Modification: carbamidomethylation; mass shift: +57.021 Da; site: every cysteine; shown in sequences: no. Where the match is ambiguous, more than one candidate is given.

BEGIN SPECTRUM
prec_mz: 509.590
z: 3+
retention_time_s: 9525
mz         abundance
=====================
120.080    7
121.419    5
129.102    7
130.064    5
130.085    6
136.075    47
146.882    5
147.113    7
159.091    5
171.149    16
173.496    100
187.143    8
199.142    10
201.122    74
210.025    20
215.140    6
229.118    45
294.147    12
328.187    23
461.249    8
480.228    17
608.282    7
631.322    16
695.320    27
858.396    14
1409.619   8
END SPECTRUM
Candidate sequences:
1. DLVVELYSQWM[+15.9949]K (99%)
Modified residues: oxidation on M11; Elemental formula: C70H107N15O21S; Calculated monoisotopic mass: 1525.7487 Da; Matched intensity: 63%; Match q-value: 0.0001; Protein: Aminopeptidase N (Anpep, P97449); Residues: 769-780; Order not shown by the fragments: D1-L2, V4-Y7
Fragment ions:
a2	201.122
imm(Y)	136.075
b2	229.118
y5	695.320
b3	328.187
y3	480.228
internal VV-CO	171.149
y5-CH4SO	631.322
y2	294.147
internal VV	199.142
y1	147.113
y1-H2O	129.102
y4	608.282
y1-NH3	130.085
imm(W)	159.091

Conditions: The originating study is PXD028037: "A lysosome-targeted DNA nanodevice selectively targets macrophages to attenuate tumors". The specimen is from Mus musculus. Digested with trypsin. Run on Orbitrap Fusion Lumos, fragmented with HCD.